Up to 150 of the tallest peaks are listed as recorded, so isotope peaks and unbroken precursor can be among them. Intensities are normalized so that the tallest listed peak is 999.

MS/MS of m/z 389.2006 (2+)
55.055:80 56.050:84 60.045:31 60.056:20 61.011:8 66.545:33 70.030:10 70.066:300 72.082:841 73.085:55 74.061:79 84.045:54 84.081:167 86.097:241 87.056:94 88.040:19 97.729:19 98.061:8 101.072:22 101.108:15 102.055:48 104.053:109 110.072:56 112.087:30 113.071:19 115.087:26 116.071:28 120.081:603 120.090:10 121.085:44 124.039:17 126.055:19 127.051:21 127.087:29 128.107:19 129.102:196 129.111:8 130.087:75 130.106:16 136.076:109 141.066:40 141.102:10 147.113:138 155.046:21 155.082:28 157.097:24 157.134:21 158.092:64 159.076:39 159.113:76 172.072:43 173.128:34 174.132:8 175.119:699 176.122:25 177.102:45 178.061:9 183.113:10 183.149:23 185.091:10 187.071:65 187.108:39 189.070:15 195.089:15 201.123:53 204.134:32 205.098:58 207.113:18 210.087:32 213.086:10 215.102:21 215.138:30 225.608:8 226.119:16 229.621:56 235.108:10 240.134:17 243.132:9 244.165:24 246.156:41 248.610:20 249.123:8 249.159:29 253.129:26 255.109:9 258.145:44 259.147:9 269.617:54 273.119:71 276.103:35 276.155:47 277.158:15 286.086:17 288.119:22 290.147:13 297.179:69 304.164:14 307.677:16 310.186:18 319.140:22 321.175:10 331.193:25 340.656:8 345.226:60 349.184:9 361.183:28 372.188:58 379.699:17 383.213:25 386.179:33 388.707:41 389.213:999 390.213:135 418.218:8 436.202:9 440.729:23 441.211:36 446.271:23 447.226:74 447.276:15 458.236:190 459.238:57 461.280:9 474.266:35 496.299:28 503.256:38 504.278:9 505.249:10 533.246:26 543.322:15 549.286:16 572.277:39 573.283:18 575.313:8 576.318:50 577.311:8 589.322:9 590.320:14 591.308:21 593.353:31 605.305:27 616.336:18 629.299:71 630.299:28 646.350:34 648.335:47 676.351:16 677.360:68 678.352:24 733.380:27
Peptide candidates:
1. TAMEVAR, probability 99%
Modifications: none
Molecular formula: C31H56N10O11S
Theoretical neutral mass: 776.3851 Da
Precursor mass error: +2.0 ppm
Species: Mus musculus
Observed mass: 776.387 Da
Identified fragments: immonium V at 72.082 | y(1) at 175.119 | immonium M at 104.053 | a(1) at 74.061 | y(1)-NH3 at 158.092 | y(3) at 345.226 | immonium V M+1 at 73.085 | immonium E-H2O at 84.045 | immonium E at 102.055 | y(2) at 246.156 | y(4) at 474.266 | immonium R-NH3 at 112.087 | b(2)-H2O at 155.082 | y(5) at 605.305 | y(1) M+1 at 176.122 | y(6) at 676.351
Probable co-eluting peptide: MGSSLER [z=2] - b(2) at 189.070 | b(3) at 276.103 | y(2) at 304.164 | y(4) at 504.278 | y(5) at 591.308 | y(6) at 648.335

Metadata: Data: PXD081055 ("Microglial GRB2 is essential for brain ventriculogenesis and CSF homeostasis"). The sample derives from Mus musculus. Whole brain lysed in RIPA, reduced, alkylated, chloroform/methanol precipitated, LysC/trypsin digested, C18 desalted; nanoLC (nanoACQUITY C18, 180 min gradient) on Q Exactive Plus, data-dependent top-20 HCD, label-free quantification. Experimental condition: material: whole brain; genotype: wild type (Grb2 fl/fl control). Enzyme: trypsin. The measurements used Q Exactive Plus as the mass spectrometer and HCD for fragmentation.